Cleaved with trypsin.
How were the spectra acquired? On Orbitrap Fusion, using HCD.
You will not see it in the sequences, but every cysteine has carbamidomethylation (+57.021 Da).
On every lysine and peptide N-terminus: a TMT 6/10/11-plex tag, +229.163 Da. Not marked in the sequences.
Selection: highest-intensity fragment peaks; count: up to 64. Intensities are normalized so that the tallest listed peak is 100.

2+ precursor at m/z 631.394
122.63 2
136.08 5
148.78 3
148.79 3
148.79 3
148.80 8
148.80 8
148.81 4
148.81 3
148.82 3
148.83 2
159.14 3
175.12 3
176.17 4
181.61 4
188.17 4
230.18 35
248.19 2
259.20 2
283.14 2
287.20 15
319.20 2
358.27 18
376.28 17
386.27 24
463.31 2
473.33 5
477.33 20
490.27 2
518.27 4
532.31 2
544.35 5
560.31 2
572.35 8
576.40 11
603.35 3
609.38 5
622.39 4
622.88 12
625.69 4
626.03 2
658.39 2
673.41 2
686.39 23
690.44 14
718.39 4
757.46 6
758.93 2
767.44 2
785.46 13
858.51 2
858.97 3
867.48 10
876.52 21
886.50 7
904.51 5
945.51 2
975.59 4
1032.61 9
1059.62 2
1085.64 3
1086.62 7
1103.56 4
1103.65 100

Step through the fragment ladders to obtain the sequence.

Since the precursor at m/z 631.394 has charge 2+, its neutral mass is 1260.773 Da.

The y series goes from the C-terminus, and its starting value is water plus a proton (19.018):
y1 376.28: +357.26 = K(+229.16)
y2 477.33: +101.05 = T
y3 576.40: +99.07 = V
y4 690.44: +114.04 = N
y5 876.52: +186.08 = W
y6 975.59: +99.07 = V
From the last y ion to the intact peptide (MH+): 286.19 = G with the terminal +229.16

In the b series, reading runs from the N-terminus and begins at a proton (1.007):
b1 287.20: +286.19 = G with the terminal +229.16
b2 386.27: +99.07 = V
b3 572.35: +186.08 = W
b4 686.39: +114.04 = N
b5 785.46: +99.07 = V
b6 886.50: +101.04 = T
From: last b ion; to: whole peptide (MH+ - H2O); difference: 357.27 = K(+229.16)

This spectrum was matched to GVWNVTK, which has a computed mass of 1260.760 Da.

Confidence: 99%
Annotated peaks: b2 (386.27), b4 (686.39), y5 (876.52), y2 (477.33), a2 (358.27), y1 (376.28), b1 (287.20), y4 (690.44), b5 (785.46), p-NH3 2+ (622.88), y3 (576.40), b3 (572.35), b6 (886.50), a5 (757.46), a3 (544.35), y6 (975.59), p-H2O 2+ (622.39), a4 (658.39), a1 (259.20), b5-H2O (767.44), y4-NH3 (673.41), y5-H2O (858.51)